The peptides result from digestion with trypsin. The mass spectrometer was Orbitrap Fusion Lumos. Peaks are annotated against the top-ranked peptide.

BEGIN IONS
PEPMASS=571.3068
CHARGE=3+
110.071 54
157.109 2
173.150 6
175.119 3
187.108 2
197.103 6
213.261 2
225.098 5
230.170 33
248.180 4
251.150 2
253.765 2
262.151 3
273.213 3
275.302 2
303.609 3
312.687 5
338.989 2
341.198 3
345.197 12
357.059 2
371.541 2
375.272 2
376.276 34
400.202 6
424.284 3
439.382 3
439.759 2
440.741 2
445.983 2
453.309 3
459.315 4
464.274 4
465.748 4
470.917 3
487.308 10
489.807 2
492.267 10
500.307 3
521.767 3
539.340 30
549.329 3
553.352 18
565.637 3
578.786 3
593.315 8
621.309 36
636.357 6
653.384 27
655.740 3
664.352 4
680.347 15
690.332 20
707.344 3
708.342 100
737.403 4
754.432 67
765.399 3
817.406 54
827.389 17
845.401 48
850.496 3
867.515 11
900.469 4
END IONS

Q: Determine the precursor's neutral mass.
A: First m/z − 1.00728, then × 3: 1710.899 Da.

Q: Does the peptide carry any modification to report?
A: Yes, record a TMT 6/10/11-plex tag on the N-terminus and a TMT 6/10/11-plex tag on K10.

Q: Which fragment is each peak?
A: imm H = 110.071, internal-SH-CO = 197.103, internal-SH = 225.098, cleaved tag = 230.170, internal-HI = 251.150, b1 = 345.197, y1 = 376.276, a2 = 464.274, b2 = 492.267, y2 = 539.340, prec-NH3^3 = 565.637, a3 = 593.315, b3 = 621.309, y3-NH3 = 636.357, y3 = 653.384, a4 = 680.347, b4-H2O = 690.332, b4 = 708.342, y4-NH3 = 737.403, y4 = 754.432, a5 = 817.406, b5-H2O = 827.389, b5 = 845.401, y5-NH3 = 850.496, y5 = 867.515

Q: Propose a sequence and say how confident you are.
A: (tmt)-DFESHITNYK(tmt)
Assignment confidence: 99%

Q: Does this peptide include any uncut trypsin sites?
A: There are none.

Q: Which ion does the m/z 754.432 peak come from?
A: The peak at m/z 754.432 is y4: the last 4 residues (TNYK), charge 1+.